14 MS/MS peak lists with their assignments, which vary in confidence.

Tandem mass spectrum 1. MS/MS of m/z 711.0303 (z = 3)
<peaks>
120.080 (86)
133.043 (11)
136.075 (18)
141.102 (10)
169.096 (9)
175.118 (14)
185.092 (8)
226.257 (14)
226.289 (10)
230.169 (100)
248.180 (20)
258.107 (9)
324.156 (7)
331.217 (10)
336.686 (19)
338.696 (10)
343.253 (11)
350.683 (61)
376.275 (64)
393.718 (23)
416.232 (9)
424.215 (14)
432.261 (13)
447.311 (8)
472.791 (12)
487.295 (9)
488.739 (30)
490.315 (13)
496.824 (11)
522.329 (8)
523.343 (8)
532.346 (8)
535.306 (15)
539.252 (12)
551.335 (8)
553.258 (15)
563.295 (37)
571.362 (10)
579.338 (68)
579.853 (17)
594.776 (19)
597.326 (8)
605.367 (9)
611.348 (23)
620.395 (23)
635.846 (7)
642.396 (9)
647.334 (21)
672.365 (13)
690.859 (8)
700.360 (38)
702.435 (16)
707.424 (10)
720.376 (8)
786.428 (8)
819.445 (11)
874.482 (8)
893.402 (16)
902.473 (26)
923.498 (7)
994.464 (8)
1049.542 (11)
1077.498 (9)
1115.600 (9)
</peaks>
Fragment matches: {"Imm-F": 120.080, "Imm-C(cam)": 133.043, "intact tag": 230.169, "y1": 376.275, "y2": 523.343, "y3": 620.395, "b4": 647.334, "y4": 707.424, "y5-17": 819.445, "b6": 893.402, "y6": 923.498, "b8-18": 1077.498}
Top hit: [TMT6plex]-GISC[Carbamidomethyl]MN[Deamidated]TTLSESPFK[TMT6plex] [probable, 95%]
Mods: a TMT 6/10/11-plex tag on the N-terminus, carbamidomethylation on C4, deamidation on N6 and a TMT 6/10/11-plex tag on K15
Molecular formula: C86[13C]8H153N19[15N]2O30S2
Precursor mass error: -2.4 ppm
Backbone bonds with an ion: 7 of 14

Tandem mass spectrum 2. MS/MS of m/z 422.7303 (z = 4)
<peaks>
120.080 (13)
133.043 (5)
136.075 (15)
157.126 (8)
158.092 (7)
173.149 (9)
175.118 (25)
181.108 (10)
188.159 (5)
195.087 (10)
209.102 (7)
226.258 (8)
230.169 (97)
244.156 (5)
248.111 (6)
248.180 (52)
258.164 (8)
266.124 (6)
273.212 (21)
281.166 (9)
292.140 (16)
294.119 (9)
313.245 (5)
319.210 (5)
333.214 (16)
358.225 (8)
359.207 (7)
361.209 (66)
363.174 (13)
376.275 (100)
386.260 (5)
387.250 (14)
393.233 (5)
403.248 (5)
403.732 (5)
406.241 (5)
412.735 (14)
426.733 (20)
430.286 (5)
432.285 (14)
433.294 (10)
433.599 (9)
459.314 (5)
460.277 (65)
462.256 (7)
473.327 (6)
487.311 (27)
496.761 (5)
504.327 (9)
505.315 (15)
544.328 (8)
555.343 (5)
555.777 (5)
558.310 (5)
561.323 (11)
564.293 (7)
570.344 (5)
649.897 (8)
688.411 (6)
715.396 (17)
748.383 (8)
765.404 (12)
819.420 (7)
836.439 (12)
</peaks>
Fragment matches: {"Imm-C(cam)": 133.043, "int(HA-28)": 181.108, "int(GH)": 195.087, "int(HA)": 209.102, "intact tag": 230.169, "y2-17^2": 244.156, "int(GHA)": 266.124, "int(PGH)": 292.140, "a1": 333.214, "b1": 361.209, "int(PGHA)": 363.174, "y1": 376.275, "b6^2": 426.733, "a2": 432.285, "b2": 460.277, "b7^2": 462.256, "y2-17": 487.311, "y2": 504.327, "y8-17^2": 555.777, "b3": 561.323, "y8^2": 564.293, "b5": 715.396, "y4-17": 748.383, "y4": 765.404, "y5-17": 819.420, "y5": 836.439}
Top hit: [TMT6plex]-MVTPGHAC[Carbamidomethyl]TQK[TMT6plex] [secure, 99%]
Mods: a TMT 6/10/11-plex tag on the N-terminus, carbamidomethylation on C8 and a TMT 6/10/11-plex tag on K11
Molecular formula: C66[13C]8H124N18[15N]2O20S2
Precursor mass error: -1.8 ppm
Backbone bonds with an ion: 8 of 10

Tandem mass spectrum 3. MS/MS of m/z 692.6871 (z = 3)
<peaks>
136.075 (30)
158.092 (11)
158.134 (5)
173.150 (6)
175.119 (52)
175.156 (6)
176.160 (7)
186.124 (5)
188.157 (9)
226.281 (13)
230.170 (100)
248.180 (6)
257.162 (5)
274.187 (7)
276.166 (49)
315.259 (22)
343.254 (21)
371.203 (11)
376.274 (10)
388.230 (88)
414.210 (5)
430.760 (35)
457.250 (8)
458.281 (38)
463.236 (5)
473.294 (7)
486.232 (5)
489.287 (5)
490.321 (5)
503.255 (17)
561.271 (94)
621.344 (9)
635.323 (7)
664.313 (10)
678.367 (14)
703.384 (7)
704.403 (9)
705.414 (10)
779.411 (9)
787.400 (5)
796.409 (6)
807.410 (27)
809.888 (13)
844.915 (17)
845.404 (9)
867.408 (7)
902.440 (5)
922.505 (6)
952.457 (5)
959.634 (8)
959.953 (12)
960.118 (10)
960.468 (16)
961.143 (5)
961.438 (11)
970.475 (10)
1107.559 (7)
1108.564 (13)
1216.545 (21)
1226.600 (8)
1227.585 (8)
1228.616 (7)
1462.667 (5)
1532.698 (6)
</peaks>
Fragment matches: {"Imm-Y": 136.075, "y1-17": 158.092, "y1": 175.119, "intact tag": 230.170, "y2-17": 257.162, "y2": 274.187, "a1": 315.259, "b1": 343.254, "y3-17": 371.203, "y3": 388.230, "y5^2": 430.760, "b2": 458.281, "int(DK[TMT6plex])": 473.294, "y4-17": 486.232, "y4": 503.255, "b3": 621.344, "y8^2": 635.323, "b4": 678.367, "a5": 779.411, "b9^2": 787.400, "b5": 807.410, "y11^2": 809.888, "b10^2": 844.915, "y12^2": 867.408, "b6-18": 952.457, "b6": 970.475, "b8": 1216.545}
Top hit: [TMT6plex]-IDYGEYMDK[TMT6plex]N[Deamidated]NVR [secure, 99%]
Mods: a TMT 6/10/11-plex tag on the N-terminus, a TMT 6/10/11-plex tag on K9 and deamidation on N10
Molecular formula: C85[13C]8H144N20[15N]2O29S
Precursor mass error: -0.2 ppm
Backbone bonds with an ion: 11 of 12

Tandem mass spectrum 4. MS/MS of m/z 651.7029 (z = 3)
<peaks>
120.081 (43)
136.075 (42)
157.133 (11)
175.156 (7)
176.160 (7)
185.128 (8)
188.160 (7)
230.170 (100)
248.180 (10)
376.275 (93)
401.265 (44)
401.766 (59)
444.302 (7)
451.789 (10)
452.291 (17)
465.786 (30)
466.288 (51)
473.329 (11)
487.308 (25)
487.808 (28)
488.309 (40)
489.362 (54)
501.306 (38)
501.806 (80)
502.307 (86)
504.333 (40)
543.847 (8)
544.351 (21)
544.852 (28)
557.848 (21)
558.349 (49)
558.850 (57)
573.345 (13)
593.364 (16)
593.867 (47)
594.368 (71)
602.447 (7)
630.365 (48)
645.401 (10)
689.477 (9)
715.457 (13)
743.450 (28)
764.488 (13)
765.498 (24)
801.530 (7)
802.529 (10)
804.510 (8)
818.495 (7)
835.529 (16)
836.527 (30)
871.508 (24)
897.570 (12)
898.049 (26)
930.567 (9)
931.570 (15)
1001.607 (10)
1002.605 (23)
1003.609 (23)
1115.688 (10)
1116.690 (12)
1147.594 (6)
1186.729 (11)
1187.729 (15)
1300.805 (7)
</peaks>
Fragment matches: {"Imm-Y": 136.075, "intact tag": 230.170, "y1": 376.275, "b2": 444.302, "y2": 489.362, "b3": 573.345, "y3": 602.447, "b4": 630.365, "y4": 689.477, "a5": 715.457, "b5": 743.450, "y5": 804.510, "b6": 871.508}
Top hit: [TMT6plex]-TLEGIQYDN[Deamidated]SILK[TMT6plex] [secure, 98%]
Mods: a TMT 6/10/11-plex tag on the N-terminus, deamidation on N9 and a TMT 6/10/11-plex tag on K13
Molecular formula: C82[13C]8H147N17[15N]2O28
Precursor mass error: -0.2 ppm
Backbone bonds with an ion: 10 of 12

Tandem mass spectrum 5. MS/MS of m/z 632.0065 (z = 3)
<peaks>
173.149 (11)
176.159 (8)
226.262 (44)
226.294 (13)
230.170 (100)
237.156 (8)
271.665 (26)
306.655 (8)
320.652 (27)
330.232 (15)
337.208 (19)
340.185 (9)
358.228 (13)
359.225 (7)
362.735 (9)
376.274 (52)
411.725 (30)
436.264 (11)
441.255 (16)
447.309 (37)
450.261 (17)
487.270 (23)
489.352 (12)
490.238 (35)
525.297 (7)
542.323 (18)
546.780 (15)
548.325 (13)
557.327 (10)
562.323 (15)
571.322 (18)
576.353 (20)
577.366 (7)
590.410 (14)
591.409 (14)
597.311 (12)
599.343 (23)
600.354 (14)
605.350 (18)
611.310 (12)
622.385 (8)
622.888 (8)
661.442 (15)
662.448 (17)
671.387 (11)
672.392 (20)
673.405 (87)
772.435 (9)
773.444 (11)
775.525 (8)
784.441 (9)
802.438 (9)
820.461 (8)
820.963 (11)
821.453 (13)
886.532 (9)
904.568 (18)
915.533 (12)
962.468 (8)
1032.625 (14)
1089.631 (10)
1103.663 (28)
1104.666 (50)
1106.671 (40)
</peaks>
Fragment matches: {"intact tag": 230.170, "b2^2": 237.156, "b3-98^2": 271.665, "b3^2": 320.652, "y4^2": 337.208, "int(PLE)": 340.185, "y1": 376.274, "b6-98^2": 441.255, "y2": 447.309, "b6^2": 490.238, "b3-98": 542.323, "b7^2": 546.780, "b8-98^2": 562.323, "y3": 576.353, "p-98^3": 599.343, "b8^2": 611.310, "y4": 673.405, "y5-18": 784.441, "y5": 802.438, "y6": 915.533, "b6-17": 962.468}
Top hit: [TMT6plex]-SRS[Phospho]PLELEPEAK[TMT6plex] [probable, 90%] / [TMT6plex]-S[Phospho]RSPLELEPEAK[TMT6plex] [outside chance, 10%]
Localization is not certain.
Mods: a TMT 6/10/11-plex tag on the N-terminus, phosphorylation on S3 and a TMT 6/10/11-plex tag on K12
Molecular formula: C74[13C]8H139N18[15N]2O28P
Precursor mass error: -2.0 ppm
Backbone bonds with an ion: 8 of 11

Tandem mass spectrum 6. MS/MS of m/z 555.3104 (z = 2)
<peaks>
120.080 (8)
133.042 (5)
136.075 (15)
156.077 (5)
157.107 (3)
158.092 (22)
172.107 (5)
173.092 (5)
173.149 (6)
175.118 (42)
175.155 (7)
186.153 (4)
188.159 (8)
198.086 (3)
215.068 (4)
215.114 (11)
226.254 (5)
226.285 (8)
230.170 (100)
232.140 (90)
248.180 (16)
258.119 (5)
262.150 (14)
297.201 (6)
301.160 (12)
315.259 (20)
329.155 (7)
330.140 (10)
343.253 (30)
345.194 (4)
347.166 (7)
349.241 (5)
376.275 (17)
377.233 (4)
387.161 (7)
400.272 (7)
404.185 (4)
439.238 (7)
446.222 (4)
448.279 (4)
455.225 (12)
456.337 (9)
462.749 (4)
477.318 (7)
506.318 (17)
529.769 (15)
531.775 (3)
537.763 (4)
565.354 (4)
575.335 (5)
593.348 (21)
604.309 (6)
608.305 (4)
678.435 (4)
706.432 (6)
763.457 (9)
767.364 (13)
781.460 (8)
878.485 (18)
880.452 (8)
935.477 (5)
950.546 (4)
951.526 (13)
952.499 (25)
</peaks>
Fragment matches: {"Imm-Y": 136.075, "y1-18": 157.107, "y1-17": 158.092, "y1": 175.118, "y2-17": 215.114, "intact tag": 230.170, "y2": 232.140, "a1": 315.259, "y3-18": 329.155, "y3-17": 330.140, "b1": 343.253, "y3": 347.166, "y4-17": 387.161, "y4": 404.185, "b2": 506.318, "a3": 565.354, "b3-18": 575.335, "b3": 593.348, "y6": 604.309, "a4": 678.435, "b4": 706.432, "b5": 763.457, "y7": 767.364, "b6": 878.485}
Top hit: [TMT6plex]-LYSLGN[Deamidated]GR [secure, 99%]
Mods: a TMT 6/10/11-plex tag on the N-terminus and deamidation on N6
Molecular formula: C46[13C]4H81N12[15N]O15
Precursor mass error: -1.5 ppm
Backbone bonds with an ion: 7 of 7

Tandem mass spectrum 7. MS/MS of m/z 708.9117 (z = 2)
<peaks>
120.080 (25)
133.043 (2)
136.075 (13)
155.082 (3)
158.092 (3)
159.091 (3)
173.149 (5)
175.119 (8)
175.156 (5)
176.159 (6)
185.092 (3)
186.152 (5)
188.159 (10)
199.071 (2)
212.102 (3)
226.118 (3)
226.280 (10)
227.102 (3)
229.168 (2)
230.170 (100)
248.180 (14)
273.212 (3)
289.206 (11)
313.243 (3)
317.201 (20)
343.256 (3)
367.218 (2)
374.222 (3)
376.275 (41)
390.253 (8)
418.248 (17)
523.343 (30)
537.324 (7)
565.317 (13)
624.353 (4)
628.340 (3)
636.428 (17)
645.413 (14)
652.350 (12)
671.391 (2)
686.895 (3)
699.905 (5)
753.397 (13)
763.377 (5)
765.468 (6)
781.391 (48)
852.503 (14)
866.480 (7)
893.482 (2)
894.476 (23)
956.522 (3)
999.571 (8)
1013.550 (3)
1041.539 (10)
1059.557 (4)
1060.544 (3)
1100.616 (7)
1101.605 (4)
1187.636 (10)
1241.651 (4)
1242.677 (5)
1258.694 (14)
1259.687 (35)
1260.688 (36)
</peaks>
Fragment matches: {"Imm-F": 120.080, "intact tag": 230.170, "a1": 289.206, "b1": 317.201, "y1": 376.275, "a2": 390.253, "b2": 418.248, "y2": 523.343, "a3": 537.324, "b3": 565.317, "a4": 624.353, "y3": 636.428, "b4": 652.350, "p-18^2": 699.905, "a5": 753.397, "b5-18": 763.377, "y4": 765.468, "b5": 781.391, "y5": 852.503, "a6": 866.480, "b6": 894.476, "y6": 999.571, "a7": 1013.550, "b7": 1041.539, "y7": 1100.616}
Top hit: [TMT6plex]-STFSEIFK[TMT6plex] [secure, 99%]
Mods: a TMT 6/10/11-plex tag on the N-terminus and a TMT 6/10/11-plex tag on K8
Molecular formula: C61[13C]8H107N11[15N]2O18
Precursor mass error: +1.6 ppm
Backbone bonds with an ion: 7 of 7

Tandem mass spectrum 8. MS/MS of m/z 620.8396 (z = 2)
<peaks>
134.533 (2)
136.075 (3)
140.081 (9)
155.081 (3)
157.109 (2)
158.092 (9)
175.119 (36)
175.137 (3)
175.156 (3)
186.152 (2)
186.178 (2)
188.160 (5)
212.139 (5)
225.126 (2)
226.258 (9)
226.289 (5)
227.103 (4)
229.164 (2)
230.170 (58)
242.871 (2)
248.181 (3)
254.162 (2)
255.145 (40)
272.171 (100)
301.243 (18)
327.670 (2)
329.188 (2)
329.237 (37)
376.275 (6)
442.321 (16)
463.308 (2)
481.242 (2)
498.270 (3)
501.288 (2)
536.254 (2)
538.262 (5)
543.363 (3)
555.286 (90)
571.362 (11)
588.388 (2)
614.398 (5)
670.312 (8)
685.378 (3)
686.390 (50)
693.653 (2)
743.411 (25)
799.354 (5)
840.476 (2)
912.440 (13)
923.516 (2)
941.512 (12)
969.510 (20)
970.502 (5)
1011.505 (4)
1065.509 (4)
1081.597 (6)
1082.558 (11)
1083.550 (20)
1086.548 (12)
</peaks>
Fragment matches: {"int(GP)": 155.081, "y1-18": 157.109, "y1-17": 158.092, "y1": 175.119, "int(PE)": 227.103, "intact tag": 230.170, "y2-18": 254.162, "y2-17": 255.145, "y2": 272.171, "a1": 301.243, "b1": 329.237, "b2": 442.321, "y4-17": 481.242, "y4": 498.270, "y5-17": 538.262, "a3": 543.363, "y5": 555.286, "b3": 571.362, "y6": 670.312, "b4": 686.390, "b5": 743.411, "y7": 799.354, "y8": 912.440, "a7": 941.512, "b7": 969.510}
Top hit: [TMT6plex]-VIEDGPEPR [secure, 99%]
Mods: a TMT 6/10/11-plex tag on the N-terminus
Molecular formula: C51[13C]4H90N13[15N]O18
Precursor mass error: -1.3 ppm
Backbone bonds with an ion: 7 of 8

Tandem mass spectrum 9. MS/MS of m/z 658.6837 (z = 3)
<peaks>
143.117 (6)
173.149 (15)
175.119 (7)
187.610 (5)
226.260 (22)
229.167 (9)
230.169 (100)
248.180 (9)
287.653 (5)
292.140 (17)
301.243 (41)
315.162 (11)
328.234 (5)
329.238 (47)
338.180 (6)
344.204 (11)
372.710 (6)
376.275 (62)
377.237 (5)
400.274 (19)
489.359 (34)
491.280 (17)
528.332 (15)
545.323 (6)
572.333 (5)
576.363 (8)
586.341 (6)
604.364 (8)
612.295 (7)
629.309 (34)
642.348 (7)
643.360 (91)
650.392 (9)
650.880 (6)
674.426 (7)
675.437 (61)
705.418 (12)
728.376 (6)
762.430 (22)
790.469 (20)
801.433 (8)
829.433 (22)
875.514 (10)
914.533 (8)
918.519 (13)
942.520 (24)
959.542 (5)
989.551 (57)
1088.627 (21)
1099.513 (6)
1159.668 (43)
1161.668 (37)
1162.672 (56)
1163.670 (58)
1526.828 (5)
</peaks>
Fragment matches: {"y1": 175.119, "intact tag": 230.169, "y4^2": 315.162, "y2": 338.180, "b1": 377.237, "b2": 491.280, "a3": 576.363, "b3-18": 586.341, "b3": 604.364, "y4-17": 612.295, "y4": 629.309, "b4": 705.418, "y5": 728.376, "b5": 762.430, "b6": 875.514, "b7": 989.551, "y8": 1099.513}
Top hit: [TMT6plex]-FNLTGLNEQVPH[Carbamidomethyl]YR [favoured, 75%]

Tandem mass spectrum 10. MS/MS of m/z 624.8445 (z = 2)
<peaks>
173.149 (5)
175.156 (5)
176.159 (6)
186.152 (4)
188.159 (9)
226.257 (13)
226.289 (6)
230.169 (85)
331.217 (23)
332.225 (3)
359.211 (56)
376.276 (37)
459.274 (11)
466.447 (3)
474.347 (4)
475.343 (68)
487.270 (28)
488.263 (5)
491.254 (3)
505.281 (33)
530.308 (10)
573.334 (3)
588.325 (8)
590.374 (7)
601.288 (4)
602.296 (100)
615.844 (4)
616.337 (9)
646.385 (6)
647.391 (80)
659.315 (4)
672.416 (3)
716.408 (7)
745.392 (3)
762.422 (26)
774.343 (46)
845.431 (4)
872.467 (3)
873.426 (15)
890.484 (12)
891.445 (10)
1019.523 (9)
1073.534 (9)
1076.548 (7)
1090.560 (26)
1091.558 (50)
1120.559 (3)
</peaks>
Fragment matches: {"intact tag": 230.169, "a1": 331.217, "b1": 359.211, "y1": 376.276, "a2": 459.274, "y2": 475.343, "b2": 487.270, "y3-17": 573.334, "y3": 590.374, "b3": 602.296, "p-18^2": 615.844, "p-17^2": 616.337, "y4": 647.391, "b4": 659.315, "y5-17": 745.392, "y5": 762.422, "b5": 774.343, "y6-18": 872.467, "b6": 873.426, "y6": 890.484}
Top hit: [TMT6plex]-EQN[Deamidated]GDVK[TMT6plex] [secure, 99%]
Mods: a TMT 6/10/11-plex tag on the N-terminus, deamidation on N3 and a TMT 6/10/11-plex tag on K7
Molecular formula: C47[13C]8H91N11[15N]2O19
Precursor mass error: -1.5 ppm
Backbone bonds with an ion: 6 of 6

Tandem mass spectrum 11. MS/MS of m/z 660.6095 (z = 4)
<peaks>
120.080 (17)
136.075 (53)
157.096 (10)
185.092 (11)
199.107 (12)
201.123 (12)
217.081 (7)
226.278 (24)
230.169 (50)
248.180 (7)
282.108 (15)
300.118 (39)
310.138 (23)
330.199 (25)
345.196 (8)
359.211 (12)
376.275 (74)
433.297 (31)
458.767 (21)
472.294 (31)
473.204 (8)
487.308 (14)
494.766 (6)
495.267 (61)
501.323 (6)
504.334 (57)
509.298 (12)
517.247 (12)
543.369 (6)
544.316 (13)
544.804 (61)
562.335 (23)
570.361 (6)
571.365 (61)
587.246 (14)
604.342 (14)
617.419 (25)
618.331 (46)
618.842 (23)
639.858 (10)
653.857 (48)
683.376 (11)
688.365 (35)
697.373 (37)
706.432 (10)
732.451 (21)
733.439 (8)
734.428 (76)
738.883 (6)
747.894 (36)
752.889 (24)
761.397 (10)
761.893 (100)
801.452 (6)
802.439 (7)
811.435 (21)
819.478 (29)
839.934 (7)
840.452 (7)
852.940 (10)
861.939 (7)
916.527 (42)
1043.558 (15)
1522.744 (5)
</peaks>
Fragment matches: {"Imm-F": 120.080, "int(PS-28)": 157.096, "int(PS)": 185.092, "int(TP)": 199.107, "int(VT)": 201.123, "int(SE)": 217.081, "intact tag": 230.169, "int(PSD-18)": 282.108, "int(PSD)": 300.118, "b1": 345.196, "y1": 376.275, "y6^2": 458.767, "y2-17": 487.308, "b5^2": 495.267, "y2": 504.334, "y7^2": 509.298, "b3": 517.247, "b6^2": 544.804, "y3": 617.419, "b7^2": 618.331, "b8^2": 653.857, "b9-18^2": 688.365, "b9^2": 697.373, "y4": 732.451, "b10-18^2": 752.889, "b10^2": 761.893, "y5-18": 801.452, "y5-17": 802.439, "b11^2": 811.435, "y5": 819.478, "b12-18^2": 852.940, "b12^2": 861.939, "y6": 916.527}
Top hit: [TMT6plex]-DGDK[TMT6plex]DVFASEVTPSDLQK[TMT6plex] picked at isotope +1 [secure, 99%]
Mods: a TMT 6/10/11-plex tag on the N-terminus, a TMT 6/10/11-plex tag on K4 and a TMT 6/10/11-plex tag on K18
Molecular formula: C107[13C]12H191N24[15N]3O39
Backbone bonds with an ion: 15 of 17

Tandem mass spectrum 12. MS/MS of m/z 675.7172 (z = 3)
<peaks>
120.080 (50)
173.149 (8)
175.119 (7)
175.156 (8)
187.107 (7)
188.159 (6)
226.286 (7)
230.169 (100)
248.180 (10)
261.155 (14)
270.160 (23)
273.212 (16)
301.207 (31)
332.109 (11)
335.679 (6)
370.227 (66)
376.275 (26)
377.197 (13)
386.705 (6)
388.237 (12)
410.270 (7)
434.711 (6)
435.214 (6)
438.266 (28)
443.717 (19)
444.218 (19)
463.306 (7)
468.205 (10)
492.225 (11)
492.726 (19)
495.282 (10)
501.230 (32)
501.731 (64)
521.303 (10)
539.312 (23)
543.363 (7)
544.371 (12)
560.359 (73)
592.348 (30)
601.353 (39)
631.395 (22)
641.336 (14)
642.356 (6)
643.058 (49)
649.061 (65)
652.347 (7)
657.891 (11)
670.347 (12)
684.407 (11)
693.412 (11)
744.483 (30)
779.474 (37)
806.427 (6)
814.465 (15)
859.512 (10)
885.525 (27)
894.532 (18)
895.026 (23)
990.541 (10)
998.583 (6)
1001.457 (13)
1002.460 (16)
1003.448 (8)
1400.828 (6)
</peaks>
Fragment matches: {"intact tag": 230.169, "a1": 273.212, "b1": 301.207, "b2-98": 370.227, "y1": 376.275, "y2": 463.306, "b2": 468.205, "y3": 560.359, "b7-98^2": 592.348, "y4": 631.395, "b7^2": 641.336, "p-98^3": 643.058, "b9-98^2": 684.407, "y5": 744.483, "y10^2": 779.474, "int(PIK[TMT6plex]MD)": 814.465, "y6": 859.512, "y7": 990.541}
Top hit: [TMT6plex]-AS[Phospho]PIK[TMT6plex]MDLAPSK[TMT6plex] [secure, 99%]
Mods: a TMT 6/10/11-plex tag on the N-terminus, phosphorylation on S2, a TMT 6/10/11-plex tag on K5 and a TMT 6/10/11-plex tag on K12
Molecular formula: C79[13C]12H157N17[15N]3O26PS
Precursor mass error: -2.6 ppm
Backbone bonds with an ion: 9 of 11

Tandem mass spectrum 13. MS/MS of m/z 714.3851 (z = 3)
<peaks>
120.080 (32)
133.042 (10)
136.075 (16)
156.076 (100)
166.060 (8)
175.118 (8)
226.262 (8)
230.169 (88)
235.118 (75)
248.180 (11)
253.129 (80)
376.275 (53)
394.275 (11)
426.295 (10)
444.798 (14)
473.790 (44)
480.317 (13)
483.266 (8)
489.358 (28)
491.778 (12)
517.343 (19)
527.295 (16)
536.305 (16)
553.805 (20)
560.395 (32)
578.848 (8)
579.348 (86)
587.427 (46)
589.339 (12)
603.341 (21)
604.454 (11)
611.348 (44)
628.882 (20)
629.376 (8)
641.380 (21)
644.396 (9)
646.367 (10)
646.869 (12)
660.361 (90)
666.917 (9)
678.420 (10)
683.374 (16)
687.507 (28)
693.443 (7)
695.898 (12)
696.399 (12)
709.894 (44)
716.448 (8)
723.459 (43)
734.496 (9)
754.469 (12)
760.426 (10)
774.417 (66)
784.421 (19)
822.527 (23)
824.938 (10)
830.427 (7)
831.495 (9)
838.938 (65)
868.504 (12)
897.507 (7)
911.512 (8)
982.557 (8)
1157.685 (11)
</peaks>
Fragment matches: {"Imm-F": 120.080, "Imm-C(cam)": 133.042, "y1": 156.076, "intact tag": 230.169, "y2-18": 235.118, "y2": 253.129, "b4^2": 473.790, "b5^2": 553.805, "b6^2": 603.341, "b7^2": 660.361, "b8^2": 709.894, "b2": 734.496, "b9^2": 774.417, "b10-17^2": 830.427, "b10^2": 838.938}
Top hit: [TMT6plex]-FK[TMT6plex]PDC[Carbamidomethyl]VNVEEVLPH [probable, 90%] / [TMT6plex]-K[TMT6plex]FPDC[Carbamidomethyl]VNVEEVLPH [outside chance, 5%]
These differ by one swap of neighbours.
Mods: a TMT 6/10/11-plex tag on the N-terminus, a TMT 6/10/11-plex tag on K2 and carbamidomethylation on C5
Molecular formula: C91[13C]8H155N21[15N]2O27S
Precursor mass error: -2.7 ppm
Backbone bonds with an ion: 10 of 13

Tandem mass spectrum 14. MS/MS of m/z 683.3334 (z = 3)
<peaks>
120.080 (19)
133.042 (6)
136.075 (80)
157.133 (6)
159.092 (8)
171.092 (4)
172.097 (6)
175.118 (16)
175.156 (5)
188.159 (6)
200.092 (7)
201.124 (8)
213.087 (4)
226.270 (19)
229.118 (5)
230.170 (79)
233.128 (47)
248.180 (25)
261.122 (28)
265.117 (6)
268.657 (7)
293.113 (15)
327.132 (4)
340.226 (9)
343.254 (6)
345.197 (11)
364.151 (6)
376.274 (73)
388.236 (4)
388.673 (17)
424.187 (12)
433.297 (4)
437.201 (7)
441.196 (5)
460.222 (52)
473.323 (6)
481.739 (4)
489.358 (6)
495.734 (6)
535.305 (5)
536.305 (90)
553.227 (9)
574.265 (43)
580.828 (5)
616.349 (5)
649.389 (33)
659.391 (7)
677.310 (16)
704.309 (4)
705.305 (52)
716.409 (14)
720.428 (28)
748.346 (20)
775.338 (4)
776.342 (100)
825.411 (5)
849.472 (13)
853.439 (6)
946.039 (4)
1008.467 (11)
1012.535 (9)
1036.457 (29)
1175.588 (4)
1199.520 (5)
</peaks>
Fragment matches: {"Imm-C(cam)": 133.042, "Imm-Y": 136.075, "intact tag": 230.170, "int(PY-28)": 233.128, "int(PY)": 261.122, "int(YE-28)": 265.117, "y2^2": 268.657, "int(YE)": 293.113, "int(YY)": 327.132, "b1": 345.197, "int(YEA)": 364.151, "y1": 376.274, "int(PYY)": 424.187, "b2": 460.222, "y2": 536.305, "int(PYYE)": 553.227, "b3": 574.265, "y3": 649.389, "a4": 677.310, "b4": 705.305, "y4": 720.428, "a5": 748.346, "b5": 776.342, "y5": 849.472, "a7": 1008.467, "y6": 1012.535, "b7": 1036.457, "y7": 1175.588, "b8": 1199.520}
Top hit: [TMT6plex]-DN[Deamidated]NMAPYYEALC[Carbamidomethyl]K[TMT6plex] [probable, 95%]
Mods: a TMT 6/10/11-plex tag on the N-terminus, deamidation on N2, carbamidomethylation on C12 and a TMT 6/10/11-plex tag on K13
Molecular formula: C84[13C]8H140N18[15N]2O28S2
Precursor mass error: -0.6 ppm
Backbone bonds with an ion: 12 of 12

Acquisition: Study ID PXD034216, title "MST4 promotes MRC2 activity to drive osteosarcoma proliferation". The sample material stems from Homo sapiens. The study examines how the kinase MST4 drives osteosarcoma cell proliferation. SaOS-2 osteosarcoma cells overexpressing MST4 were compared with empty-vector control cells (three dish replicates each) by TMT-labelled quantitative proteomics, with follow-up PRM validation and siRNA knockdown of candidate proteins. Recorded for this sample: strain: SaOS-2; material: osteosarcoma cells; tmt mix: MST4 overexpression and empty vector control, three replicates each. Proteolysis was carried out with trypsin. Precursors were fragmented using HCD; instrument: Orbitrap Fusion.